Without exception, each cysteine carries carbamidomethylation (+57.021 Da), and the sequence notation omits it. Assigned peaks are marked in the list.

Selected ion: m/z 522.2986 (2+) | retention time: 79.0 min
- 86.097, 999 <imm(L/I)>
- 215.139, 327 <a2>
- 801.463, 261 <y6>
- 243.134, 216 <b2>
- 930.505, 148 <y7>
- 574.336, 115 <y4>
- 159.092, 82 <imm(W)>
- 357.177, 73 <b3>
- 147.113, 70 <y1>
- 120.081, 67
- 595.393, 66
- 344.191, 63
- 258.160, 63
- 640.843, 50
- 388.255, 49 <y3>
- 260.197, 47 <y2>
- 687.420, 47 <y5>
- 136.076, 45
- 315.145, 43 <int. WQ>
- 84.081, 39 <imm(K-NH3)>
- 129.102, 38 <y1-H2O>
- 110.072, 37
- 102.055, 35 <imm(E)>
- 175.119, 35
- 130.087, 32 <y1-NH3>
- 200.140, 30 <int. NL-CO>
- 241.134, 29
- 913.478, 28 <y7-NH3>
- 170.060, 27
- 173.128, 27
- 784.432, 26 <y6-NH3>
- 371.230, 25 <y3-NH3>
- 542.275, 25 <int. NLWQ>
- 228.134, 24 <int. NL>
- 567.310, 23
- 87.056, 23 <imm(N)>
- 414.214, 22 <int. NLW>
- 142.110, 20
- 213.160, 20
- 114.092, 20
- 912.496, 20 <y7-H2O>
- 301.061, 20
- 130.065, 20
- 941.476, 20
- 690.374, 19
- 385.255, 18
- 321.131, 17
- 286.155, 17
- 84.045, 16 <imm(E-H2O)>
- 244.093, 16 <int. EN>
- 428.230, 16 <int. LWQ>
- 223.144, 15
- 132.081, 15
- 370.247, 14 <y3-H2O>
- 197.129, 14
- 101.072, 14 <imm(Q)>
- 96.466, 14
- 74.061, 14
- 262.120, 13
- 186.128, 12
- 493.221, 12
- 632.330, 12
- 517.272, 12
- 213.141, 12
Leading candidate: IENLWQLK
Confidence in the match: 99%
PTMs: none | Elemental formula: C49H78N12O13 | Theoretical neutral mass: 1042.5811 Da | Explained intensity: 77% | Backbone bonds with an ion: 7 of 7 | Measured neutral mass: 1042.583 Da

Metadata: The study covers Caenorhabditis briggsae and Pristionchus pacificus. Experimental condition: material: whole animals (gravid adults); genotype: wild type; treatment: IgG control (rabbit IgG); time: adult; extract: immunoprecipitation. Protease used: trypsin. Acquisition: HCD on Q Exactive Plus.